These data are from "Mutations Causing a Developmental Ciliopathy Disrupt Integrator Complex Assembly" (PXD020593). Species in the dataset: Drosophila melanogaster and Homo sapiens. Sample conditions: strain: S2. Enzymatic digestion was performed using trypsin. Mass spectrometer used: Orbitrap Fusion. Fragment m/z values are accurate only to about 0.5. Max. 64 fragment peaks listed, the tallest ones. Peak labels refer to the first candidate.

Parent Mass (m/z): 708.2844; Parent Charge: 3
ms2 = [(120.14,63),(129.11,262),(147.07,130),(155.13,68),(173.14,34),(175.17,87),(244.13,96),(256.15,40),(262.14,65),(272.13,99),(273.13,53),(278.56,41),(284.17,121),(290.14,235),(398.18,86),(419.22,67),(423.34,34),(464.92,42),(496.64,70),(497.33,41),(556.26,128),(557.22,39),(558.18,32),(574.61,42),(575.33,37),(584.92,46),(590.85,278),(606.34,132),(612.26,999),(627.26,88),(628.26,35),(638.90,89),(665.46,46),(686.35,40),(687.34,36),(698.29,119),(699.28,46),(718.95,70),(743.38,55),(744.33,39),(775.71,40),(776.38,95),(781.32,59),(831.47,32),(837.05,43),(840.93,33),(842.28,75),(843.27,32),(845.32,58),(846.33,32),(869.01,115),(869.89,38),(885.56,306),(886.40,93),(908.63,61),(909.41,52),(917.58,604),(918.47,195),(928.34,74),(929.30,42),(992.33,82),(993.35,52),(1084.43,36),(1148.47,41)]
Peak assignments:
175.17 → y1
290.14 → y2
419.22 → y3
556.26 → y4
627.26 → y5
698.29 → y6
845.32 → y7
992.33 → y8
1148.47 → y10
638.90 → y12(2+)
718.95 → y13(2+)
869.01 → y16(2+)
612.26 → y17(3+)
262.14 → a2
272.13 → y2-H2O or b2-H2O
917.58 → y17(2+) or b17(2+)
120.14 → imm. F
628.26 → y5 M+1
699.28 → y6 M+1
846.33 → y7 M+1
993.35 → y8 M+1
Call: EC(+57.02)PGENC(+57.02)GAGVFM(+15.99)AAHEDR
Assignment confidence: high
Could also be: nothing close
Modifications: carbamidomethylation on C2, carbamidomethylation on C7 and oxidation on M13
Chemical formula: C84H127N27O32S3
Calculated monoisotopic mass: 2121.8303 Da
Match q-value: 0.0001
From protein: Ubiquitin-ribosomal protein eS31 fusion protein (RpS27A, P15357)
Location: 120-138
Organism: Drosophila melanogaster
Precursor neutral mass: 2121.831 Da
Order not fixed by the main ion series: E1-C2, G4-N6, G8-A9, G10-V11